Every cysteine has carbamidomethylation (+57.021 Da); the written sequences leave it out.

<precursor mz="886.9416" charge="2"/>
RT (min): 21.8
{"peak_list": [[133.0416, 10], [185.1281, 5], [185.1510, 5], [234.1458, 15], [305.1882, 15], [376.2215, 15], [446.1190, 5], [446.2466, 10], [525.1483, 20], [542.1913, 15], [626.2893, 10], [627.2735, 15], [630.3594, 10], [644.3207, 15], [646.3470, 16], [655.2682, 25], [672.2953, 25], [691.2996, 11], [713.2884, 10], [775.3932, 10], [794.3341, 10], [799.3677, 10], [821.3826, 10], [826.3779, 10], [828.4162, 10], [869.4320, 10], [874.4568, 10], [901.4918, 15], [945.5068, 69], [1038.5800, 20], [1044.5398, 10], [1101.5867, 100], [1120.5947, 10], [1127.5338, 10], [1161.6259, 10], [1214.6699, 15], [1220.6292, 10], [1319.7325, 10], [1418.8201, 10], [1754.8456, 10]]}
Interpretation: NGTDGNIGVALDAAQAASK - 0.90
Error: -0.8 ppm
Backbone bonds with an ion: 7 of 18
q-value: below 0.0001
Annotated peaks: 185.1281 [internal-AL]; 234.1458 [y(2)]; 376.2215 [y(4)]; 542.1913 [b(6)-17]; 646.3470 [y(7)]; 655.2682 [b(7)-17]; 672.2953 [b(7)]; 874.4568 [y(9)]; 945.5068 [y(10)]; 1101.5867 [y(12)]; 1127.5338 [b(12)]; 1214.6699 [y(13)]

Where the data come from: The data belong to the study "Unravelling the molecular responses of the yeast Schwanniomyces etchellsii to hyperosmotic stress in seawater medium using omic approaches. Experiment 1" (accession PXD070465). Sample conditions: organism: Schwanniomyces etchellsii; strain: CECT 11406; material: yeast cells. The sample was digested using trypsin. Spectra from TripleTOF 6600+.